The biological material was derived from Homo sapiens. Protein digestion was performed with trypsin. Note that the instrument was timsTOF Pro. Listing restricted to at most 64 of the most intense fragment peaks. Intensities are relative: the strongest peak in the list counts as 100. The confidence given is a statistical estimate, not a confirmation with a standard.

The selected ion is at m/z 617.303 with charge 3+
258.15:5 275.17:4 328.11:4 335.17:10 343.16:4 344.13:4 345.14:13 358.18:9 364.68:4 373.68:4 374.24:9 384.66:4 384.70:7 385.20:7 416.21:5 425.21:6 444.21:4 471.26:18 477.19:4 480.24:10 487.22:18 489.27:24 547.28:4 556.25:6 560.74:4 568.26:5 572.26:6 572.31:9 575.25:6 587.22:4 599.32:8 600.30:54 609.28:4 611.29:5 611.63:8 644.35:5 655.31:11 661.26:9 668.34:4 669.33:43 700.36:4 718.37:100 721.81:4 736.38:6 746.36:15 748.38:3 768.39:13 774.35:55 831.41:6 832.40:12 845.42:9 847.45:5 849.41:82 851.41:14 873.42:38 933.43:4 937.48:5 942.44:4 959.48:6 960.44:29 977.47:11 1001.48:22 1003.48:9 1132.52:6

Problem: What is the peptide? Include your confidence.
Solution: LPLM[Oxidation]EC[Propionamide]VQMTQDVQK
Estimated confidence: near certain, 98%
Other possibilities: none

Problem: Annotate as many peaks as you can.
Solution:
mz,ion
275.17,y2 +QK
374.24,y3 +V
489.27,y4 +D
718.37,y6 +TQ
849.41,y7 +M
425.21,y7^2
977.47,y8 +Q
471.26,b4
600.30,b5 +E
774.35,b6 +C[Propionamide]
873.42,b7 +V
1001.48,b8 +Q
1132.52,b9 +M
258.15,y2-NH3
599.32,y5-H2O
700.36,y6-H2O
831.41,y7-H2O
416.21,y7-H2O^2
960.44,y8-NH3
937.48,b8-CH4SO
572.31,a5
746.36,a6
845.42,a7
611.29,precursor-H2O^3
611.63,precursor-NH3^3
343.16,internal-QDV
345.14,internal-TQD
358.18,internal-PLM[Oxidation]
444.21,internal-TQDV
487.22,internal-PLM[Oxidation]E
661.26,internal-PLM[Oxidation]EC[Propionamide]